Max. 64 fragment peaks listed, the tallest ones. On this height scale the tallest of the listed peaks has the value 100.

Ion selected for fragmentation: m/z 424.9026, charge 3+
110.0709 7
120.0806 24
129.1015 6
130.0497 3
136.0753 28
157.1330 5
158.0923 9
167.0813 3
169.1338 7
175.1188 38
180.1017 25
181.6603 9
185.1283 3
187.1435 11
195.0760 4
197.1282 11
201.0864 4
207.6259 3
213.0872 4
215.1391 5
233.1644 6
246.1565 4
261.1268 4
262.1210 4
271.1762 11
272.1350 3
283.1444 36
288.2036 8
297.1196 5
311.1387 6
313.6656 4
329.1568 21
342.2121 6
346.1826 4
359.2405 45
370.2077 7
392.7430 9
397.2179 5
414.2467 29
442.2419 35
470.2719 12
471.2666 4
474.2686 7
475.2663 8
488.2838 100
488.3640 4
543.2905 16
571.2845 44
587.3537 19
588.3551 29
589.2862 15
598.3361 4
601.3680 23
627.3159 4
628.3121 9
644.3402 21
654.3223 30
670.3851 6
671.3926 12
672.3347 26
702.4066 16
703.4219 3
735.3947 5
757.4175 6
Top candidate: RDGIETIEAIR
Reliability: secure, 99%
Next best: none in contention
Mods: none
Formula: C53H93N17O19
Calculated mass: 1271.6834 Da
Error: +2.0 ppm
Intensity explained: 58%
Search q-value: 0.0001
Protein match: Methionine synthase (metH, O33259)
Location: 524-534
Organism: Mycobacterium tuberculosis
Neutral mass: 1271.686 Da
Fragment ions: 157.1330 int AI-CO, 158.0923 y1-NH3, 175.1188 y1, 185.1283 int AI, 187.1435 int TI-CO, 197.1282 int TI-H2O, 201.0864 int EA, 215.1391 int TI, 271.1762 y2-NH3, 272.1350 b2, 288.2036 y2, 329.1568 b3, 342.2121 y3-NH3, 359.2405 y3, 414.2467 a4, 442.2419 b4, 470.2719 y4-H2O, 488.2838 y4, 543.2905 a5, 571.2845 b5, 601.3680 y5, 644.3402 a6, 654.3223 b6-H2O, 672.3347 b6

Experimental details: Sample species: Mycobacterium tuberculosis H37Rv. Proteolytic enzyme: trypsin. Mass spectrometer: Orbitrap Eclipse.